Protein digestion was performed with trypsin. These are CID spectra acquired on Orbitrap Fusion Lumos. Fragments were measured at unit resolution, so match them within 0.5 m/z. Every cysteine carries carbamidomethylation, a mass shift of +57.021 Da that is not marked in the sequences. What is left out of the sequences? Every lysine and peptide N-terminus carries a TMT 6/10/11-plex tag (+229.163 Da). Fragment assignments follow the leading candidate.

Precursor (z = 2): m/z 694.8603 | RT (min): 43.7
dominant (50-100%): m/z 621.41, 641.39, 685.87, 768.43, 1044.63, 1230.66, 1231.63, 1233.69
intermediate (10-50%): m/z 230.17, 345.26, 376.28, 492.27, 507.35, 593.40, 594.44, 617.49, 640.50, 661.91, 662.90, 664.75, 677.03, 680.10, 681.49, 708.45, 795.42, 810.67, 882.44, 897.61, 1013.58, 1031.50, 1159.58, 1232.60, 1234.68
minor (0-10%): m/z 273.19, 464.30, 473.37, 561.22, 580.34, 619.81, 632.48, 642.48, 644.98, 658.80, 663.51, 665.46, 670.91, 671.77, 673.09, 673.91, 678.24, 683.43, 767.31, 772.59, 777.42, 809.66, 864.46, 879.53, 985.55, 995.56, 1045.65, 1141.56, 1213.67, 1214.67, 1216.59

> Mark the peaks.
345.26 is b1+, 376.28 is y1+, 464.30 is a2+, 492.27 is b2+, 507.35 is y2+, 593.40 is a3+, 594.44 is y3+, 621.41 is b3+, 663.51 is y4-H2O+, 681.49 is y4+, 685.87 is parent-H2O++, 708.45 is b4+, 768.43 is y5+, 777.42 is b5-H2O+, 795.42 is b5+, 864.46 is b6-H2O+, 879.53 is y6-H2O+, 882.44 is b6+, 897.61 is y6+, 985.55 is a7+, 995.56 is b7-H2O+, 1013.58 is b7+, 1044.63 is y7+, 1045.65 is y7+ iso1

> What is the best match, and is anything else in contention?
DFESSSMK (secure)

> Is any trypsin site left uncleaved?
It has none.

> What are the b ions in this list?
b1, b2, b3, b4, b5, b6 and b7.

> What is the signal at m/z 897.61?
Assignment for m/z 897.61: y6+, i.e. the last 6 residues (ESSSMK), charge 1+.

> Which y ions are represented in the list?
y1, y2, y3, y4, y5, y6 and y7.